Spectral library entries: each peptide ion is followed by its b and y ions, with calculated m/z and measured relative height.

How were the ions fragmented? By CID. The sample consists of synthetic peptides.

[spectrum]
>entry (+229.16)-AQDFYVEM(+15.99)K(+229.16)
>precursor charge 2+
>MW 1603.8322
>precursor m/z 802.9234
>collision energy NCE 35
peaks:
* 301.207|100 <b1>
* 376.276|100 <y1>
* 429.266|80 <b2>
* 523.311|120 <y2>
* 544.293|999 <b3>
* 588.794|120 <y7^2+>
* 652.354|90 <y3>
* 691.361|170 <b4>
* 751.422|90 <y4>
* 854.425|190 <b5>
* 914.485|90 <y5>
* 953.493|170 <b6>
* 1061.554|529 <y6>
* 1082.536|270 <b7>
* 1176.581|60 <y7>
* 1229.571|20 <b8>
* 1304.639|70 <y8>

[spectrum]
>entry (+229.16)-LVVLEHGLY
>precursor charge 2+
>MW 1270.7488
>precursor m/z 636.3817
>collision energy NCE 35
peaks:
* 343.254|10 <b1>
* 442.323|20 <b2>
* 460.792|330 <b6^2+>
* 489.246|999 <y4>
* 541.391|50 <b3>
* 545.845|609 <b8^2+>
* 618.288|20 <y5>
* 654.475|80 <b4>
* 731.372|10 <y6>
* 783.518|320 <b5>
* 920.577|50 <b6>

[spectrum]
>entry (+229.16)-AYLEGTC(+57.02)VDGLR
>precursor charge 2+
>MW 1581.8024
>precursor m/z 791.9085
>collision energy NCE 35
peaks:
* 301.207|150 <b1>
* 345.224|699 <y3>
* 460.251|20 <y4>
* 464.271|230 <b2>
* 559.320|20 <y5>
* 577.355|200 <b3>
* 706.397|420 <b4>
* 719.350|50 <y6>
* 763.419|80 <b5>
* 820.398|60 <y7>
* 864.466|90 <b6>
* 877.420|400 <y8>
* 1006.462|230 <y9>
* 1024.497|100 <b7>
* 1119.546|150 <y10>
* 1123.566|70 <b8>
* 1238.592|999 <b9>
* 1282.610|190 <y11>
* 1295.614|60 <b10>
* 1408.698|70 <b11>

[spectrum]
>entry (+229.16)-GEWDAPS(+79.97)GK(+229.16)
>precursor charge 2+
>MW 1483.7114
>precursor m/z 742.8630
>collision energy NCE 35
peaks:
* 287.192|20 <b1>
* 376.276|150 <y1>
* 384.696|30 <y5^2+>
* 416.234|70 <b2>
* 433.297|300 <y2>
* 442.210|20 <y6^2+>
* 599.771|280 <y8^2+>
* 600.296|180 <y3>
* 602.314|130 <b3>
* 697.348|180 <y4>
* 717.341|999 <b4>
* 768.385|180 <y5>
* 788.378|290 <b5>
* 883.412|30 <y6>
* 1052.429|20 <b7>
* 1069.492|80 <y7>
* 1109.450|50 <b8>

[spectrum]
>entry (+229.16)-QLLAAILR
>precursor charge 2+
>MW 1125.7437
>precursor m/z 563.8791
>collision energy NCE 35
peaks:
* 175.119|190 <y1>
* 288.203|40 <y2>
* 358.229|470 <b1>
* 401.287|40 <y3>
* 471.313|340 <b2>
* 472.324|160 <y4>
* 543.361|320 <y5>
* 584.397|270 <b3>
* 655.434|450 <b4>
* 656.445|500 <y6>
* 726.471|999 <b5>
* 769.529|639 <y7>
* 839.555|919 <b6>
* 952.639|350 <b7>

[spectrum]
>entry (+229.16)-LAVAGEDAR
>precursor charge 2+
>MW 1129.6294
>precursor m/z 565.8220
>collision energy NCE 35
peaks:
* 175.119|30 <y1>
* 246.156|599 <y2>
* 343.254|50 <b1>
* 361.183|40 <y3>
* 414.291|50 <b2>
* 513.360|80 <b3>
* 547.247|20 <y5>
* 584.397|60 <b4>
* 618.284|40 <y6>
* 641.418|20 <b5>
* 717.353|40 <y7>
* 770.461|80 <b6>
* 788.390|90 <y8>
* 885.488|999 <b7>
* 956.525|40 <b8>

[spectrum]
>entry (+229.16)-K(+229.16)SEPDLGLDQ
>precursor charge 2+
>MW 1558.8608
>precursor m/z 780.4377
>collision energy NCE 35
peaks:
* 508.295|509 <b5^2+>
* 545.293|30 <y5>
* 564.837|90 <b6^2+>
* 587.428|40 <b1>
* 593.348|220 <b7^2+>
* 649.890|170 <b8^2+>
* 674.460|30 <b2>
* 707.403|999 <b9^2+>
* 757.373|90 <y7>
* 803.503|100 <b3>
* 1015.582|100 <b5>
* 1128.667|30 <b6>
* 1185.688|20 <b7>
* 1298.772|20 <b8>
* 1413.799|10 <b9>

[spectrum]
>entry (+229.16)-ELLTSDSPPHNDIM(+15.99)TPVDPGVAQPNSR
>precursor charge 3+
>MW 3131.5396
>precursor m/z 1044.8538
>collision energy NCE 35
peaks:
* 359.213|20 <b1>
* 472.297|30 <b2>
* 473.247|60 <y4>
* 585.381|20 <b3>
* 601.305|20 <y5>
* 653.846|10 <b10^2+>
* 672.342|60 <y6>
* 686.429|30 <b4>
* 710.867|30 <b11^2+>
* 768.381|130 <b12^2+>
* 799.404|10 <y15^2+>
* 824.923|120 <b13^2+>
* 828.432|20 <y8>
* 888.488|310 <b6>
* 898.440|130 <b14^2+>
* 913.939|10 <y17^2+>
* 925.485|999 <y9>
* 948.964|100 <b15^2+>
* 975.520|150 <b7>
* 1030.995|10 <y19^2+>
* 1047.025|10 <b17^2+>
* 1072.572|160 <b8>
* 1079.521|60 <y20^2+>
* 1104.538|989 <b18^2+>
* 1123.037|190 <y21^2+>
* 1169.625|10 <b9>
* 1180.550|10 <y22^2+>
* 1231.109|40 <b21^2+>
* 1236.633|130 <y12>
* 1266.628|30 <b22^2+>
* 1306.684|10 <b10>
* 1330.657|90 <b23^2+>
* 1331.132|80 <y25^2+>
* 1337.681|40 <y13>
* 1387.674|10 <y26^2+>
* 1420.727|30 <b11>
* 1479.721|10 <b26^2+>
* 1484.716|40 <y14>
* 1597.800|20 <y15>
* 1648.838|20 <b13>
* 1712.827|10 <y16>

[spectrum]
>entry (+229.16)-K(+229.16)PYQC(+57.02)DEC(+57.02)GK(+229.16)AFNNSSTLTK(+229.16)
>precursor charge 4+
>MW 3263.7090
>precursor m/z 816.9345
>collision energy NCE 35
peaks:
* 294.218|50 <b1^2+>
* 295.707|10 <y3^2+>
* 376.276|210 <y1>
* 424.276|20 <b3^2+>
* 433.263|60 <y6^2+>
* 477.323|310 <y2>
* 488.305|80 <b4^2+>
* 556.994|40 <y11^3+>
* 568.320|40 <b5^2+>
* 576.002|10 <y12^3+>
* 587.428|230 <b1>
* 590.407|240 <y3>
* 625.834|270 <b6^2+>
* 629.345|40 <y13^3+>
* 652.009|180 <b10^3+>
* 656.359|20 <y10^2+>
* 672.359|50 <y14^3+>
* 675.688|230 <b11^3+>
* 684.481|20 <b2>
* 690.355|140 <b7^2+>
* 691.455|290 <y4>
* 710.702|30 <y15^3+>
* 724.711|260 <b12^3+>
* 762.725|679 <b13^3+>
* 764.045|999 <y16^3+>
* 770.370|120 <b8^2+>
* 778.487|280 <y5>
* 798.881|490 <b9^2+>
* 800.740|270 <b14^3+>
* 829.750|230 <b15^3+>
* 834.988|20 <y11^2+>
* 847.544|70 <b3>
* 858.761|120 <b16^3+>
* 863.499|100 <y12^2+>
* 865.519|140 <y6>
* 892.444|210 <b17^3+>
* 893.437|140 <y19^3+>
* 930.138|130 <b18^3+>
* 943.514|230 <y13^2+>
* 963.821|90 <b19^3+>
* 975.603|50 <b4>
* 977.510|100 <b10^2+>
* 979.562|70 <y7>
* 1008.035|230 <y14^2+>
* 1013.029|290 <b11^2+>
* 1065.549|80 <y15^2+>
* 1086.563|20 <b12^2+>
* 1093.605|80 <y8>
* 1143.584|110 <b13^2+>
* 1145.564|280 <y16^2+>
* 1200.606|60 <b14^2+>
* 1209.593|30 <y17^2+>
* 1240.673|70 <y9>
* 1244.122|30 <b15^2+>
* 1250.660|30 <b6>
* 1287.638|20 <b16^2+>
* 1291.125|10 <y18^2+>
* 1311.711|20 <y10>
* 1339.651|140 <y19^2+>
* 1379.703|20 <b7>

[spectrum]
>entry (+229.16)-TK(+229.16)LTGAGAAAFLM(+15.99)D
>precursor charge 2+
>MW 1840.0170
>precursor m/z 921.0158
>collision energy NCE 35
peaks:
* 281.080|20 <y2>
* 394.164|40 <y3>
* 541.233|30 <y4>
* 544.347|40 <b7^2+>
* 579.866|100 <b8^2+>
* 612.270|20 <y5>
* 615.385|190 <b9^2+>
* 650.903|879 <b10^2+>
* 683.307|20 <y6>
* 688.476|40 <b2>
* 724.437|999 <b11^2+>
* 754.344|430 <y7>
* 755.910|80 <y13^2+>
* 780.979|799 <b12^2+>
* 801.560|60 <b3>
* 811.365|30 <y8>
* 854.497|849 <b13^2+>
* 882.403|20 <y9>
* 902.608|50 <b4>
* 939.424|10 <y10>
* 959.629|30 <b5>
* 1030.666|90 <b6>
* 1040.472|20 <y11>
* 1087.688|40 <b7>
* 1158.725|100 <b8>
* 1229.762|120 <b9>
* 1300.799|160 <b10>
* 1447.867|100 <b11>
* 1560.951|30 <b12>

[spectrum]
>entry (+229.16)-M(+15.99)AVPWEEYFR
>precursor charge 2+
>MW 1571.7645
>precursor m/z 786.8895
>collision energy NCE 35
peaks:
* 322.187|20 <y2>
* 377.206|100 <b1>
* 448.243|150 <b2>
* 485.251|270 <y3>
* 513.738|10 <y7^2+>
* 547.311|390 <b3>
* 598.790|10 <y9^2+>
* 614.293|320 <y4>
* 743.336|30 <y5>
* 830.443|30 <b5>
* 929.415|30 <y6>
* 959.486|120 <b6>
* 1026.468|999 <y7>
* 1088.528|130 <b7>
* 1125.536|120 <y8>
* 1196.573|210 <y9>
* 1251.592|40 <b8>
* 1398.660|30 <b9>

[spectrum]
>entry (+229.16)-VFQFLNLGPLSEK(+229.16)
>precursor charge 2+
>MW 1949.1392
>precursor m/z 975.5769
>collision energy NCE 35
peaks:
* 329.239|90 <b1>
* 376.276|160 <y1>
* 476.307|120 <b2>
* 505.318|50 <y2>
* 592.350|140 <y3>
* 604.366|280 <b3>
* 705.434|40 <y4>
* 751.434|370 <b4>
* 802.487|430 <y5>
* 859.509|999 <y6>
* 864.518|380 <b5>
* 978.561|190 <b6>
* 1086.636|370 <y8>
* 1091.645|609 <b7>
* 1148.667|310 <b8>
* 1199.720|230 <y9>
* 1346.788|190 <y10>
* 1358.803|50 <b10>
* 1445.835|40 <b11>
* 1474.847|70 <y11>
* 1574.878|110 <b12>
* 1621.915|160 <y12>

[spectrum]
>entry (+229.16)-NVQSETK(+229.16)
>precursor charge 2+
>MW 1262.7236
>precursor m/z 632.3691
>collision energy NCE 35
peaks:
* 344.213|999 <b1>
* 376.276|427 <y1>
* 411.232|22 <y5^2+>
* 443.282|853 <b2>
* 460.766|123 <y6^2+>
* 477.323|842 <y2>
* 571.340|674 <b3>
* 606.366|370 <y3>
* 658.372|270 <b4>
* 693.398|909 <y4>
* 787.415|797 <b5>
* 821.457|909 <y5>
* 888.462|314 <b6>
* 920.525|775 <y6>

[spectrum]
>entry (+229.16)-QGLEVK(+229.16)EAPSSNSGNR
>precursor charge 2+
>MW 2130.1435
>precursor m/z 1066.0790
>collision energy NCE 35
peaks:
* 346.183|10 <y3>
* 358.229|90 <b1>
* 415.250|130 <b2>
* 433.215|30 <y4>
* 528.334|140 <b3>
* 547.258|50 <y5>
* 634.290|50 <y6>
* 657.377|440 <b4>
* 688.360|60 <y11^2+>
* 705.922|10 <b9^2+>
* 721.322|50 <y7>
* 737.894|170 <y12^2+>
* 749.438|40 <b10^2+>
* 756.445|170 <b5>
* 792.953|10 <b11^2+>
* 802.416|60 <y13^2+>
* 818.375|719 <y8>
* 849.975|30 <b12^2+>
* 858.958|40 <y14^2+>
* 887.468|290 <y15^2+>
* 889.412|909 <y9>
* 893.491|50 <b13^2+>
* 922.002|30 <b14^2+>
* 979.023|280 <b15^2+>
* 1018.455|350 <y10>
* 1113.703|340 <b6>
* 1242.746|999 <b7>
* 1313.783|639 <b8>
* 1375.713|330 <y11>
* 1410.836|20 <b9>
* 1474.781|280 <y12>
* 1497.868|50 <b10>
* 1584.900|30 <b11>
* 1603.824|140 <y13>
* 1698.943|50 <b12>
* 1716.908|20 <y14>
* 1773.929|180 <y15>
* 1785.975|10 <b13>
* 1842.996|20 <b14>
* 1957.039|140 <b15>